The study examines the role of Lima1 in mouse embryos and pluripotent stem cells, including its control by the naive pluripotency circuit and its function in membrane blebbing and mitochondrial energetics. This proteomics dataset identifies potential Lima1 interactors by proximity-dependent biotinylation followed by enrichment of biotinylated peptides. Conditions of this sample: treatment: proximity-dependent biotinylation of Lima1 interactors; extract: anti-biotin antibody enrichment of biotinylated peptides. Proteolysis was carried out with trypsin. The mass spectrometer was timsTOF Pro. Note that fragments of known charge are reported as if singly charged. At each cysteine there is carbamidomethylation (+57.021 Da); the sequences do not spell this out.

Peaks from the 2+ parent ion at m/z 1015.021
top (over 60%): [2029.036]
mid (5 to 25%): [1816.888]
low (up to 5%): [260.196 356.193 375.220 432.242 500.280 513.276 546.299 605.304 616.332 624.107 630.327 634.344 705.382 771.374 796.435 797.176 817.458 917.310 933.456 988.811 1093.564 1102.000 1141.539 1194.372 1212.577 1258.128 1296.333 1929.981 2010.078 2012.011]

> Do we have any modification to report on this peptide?
None.

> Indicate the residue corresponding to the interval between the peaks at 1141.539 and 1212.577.
Delta = 71.038; match: alanine (A) (residue mass 71.037).

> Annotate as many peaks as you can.
m/z 2029.04: prec
m/z 1816.89: y(16)
m/z 1141.54: y(10)
m/z 796.44: y(7)
m/z 260.20: y(2)
m/z 546.30: b(4)
m/z 817.46: b(7)
m/z 1212.58: y(11)
m/z 1929.98: y(17)
m/z 432.24: y(4)
m/z 375.22: y(3)
m/z 933.46: b(17)-NH3++

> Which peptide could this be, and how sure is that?
VIFWSALAETDHLNGDLK (confidence 99%)

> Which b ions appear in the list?
b4 and b7.

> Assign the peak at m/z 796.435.
m/z 796.435: y(7), the last 7 residues (HLNGDLK), charge 1+.